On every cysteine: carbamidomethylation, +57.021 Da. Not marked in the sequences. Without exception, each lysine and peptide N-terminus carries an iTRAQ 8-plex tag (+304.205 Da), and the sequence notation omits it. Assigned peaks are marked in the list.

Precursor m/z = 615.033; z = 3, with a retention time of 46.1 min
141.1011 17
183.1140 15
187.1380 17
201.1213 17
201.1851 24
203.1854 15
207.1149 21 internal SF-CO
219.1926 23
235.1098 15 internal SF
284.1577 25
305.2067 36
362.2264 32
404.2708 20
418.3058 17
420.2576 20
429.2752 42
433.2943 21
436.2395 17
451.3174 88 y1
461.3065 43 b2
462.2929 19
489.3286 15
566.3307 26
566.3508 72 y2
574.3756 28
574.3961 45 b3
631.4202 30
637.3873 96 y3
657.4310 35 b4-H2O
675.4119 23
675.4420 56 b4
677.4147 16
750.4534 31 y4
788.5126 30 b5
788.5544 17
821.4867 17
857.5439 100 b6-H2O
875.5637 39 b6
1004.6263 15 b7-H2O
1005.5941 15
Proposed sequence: GVLTLSFALADK
ID confidence: probable, 90%
Theoretical neutral mass: 1842.1076 Da | Share of listed intensity explained: 55% | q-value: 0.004 | Taxon: Felis catus | Neutral mass: 1842.077 Da

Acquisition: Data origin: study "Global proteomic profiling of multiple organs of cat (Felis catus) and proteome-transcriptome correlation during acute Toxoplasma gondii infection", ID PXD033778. Sample source (organism): Felis catus. The digest was prepared with trypsin. These spectra were measured on TripleTOF 5600.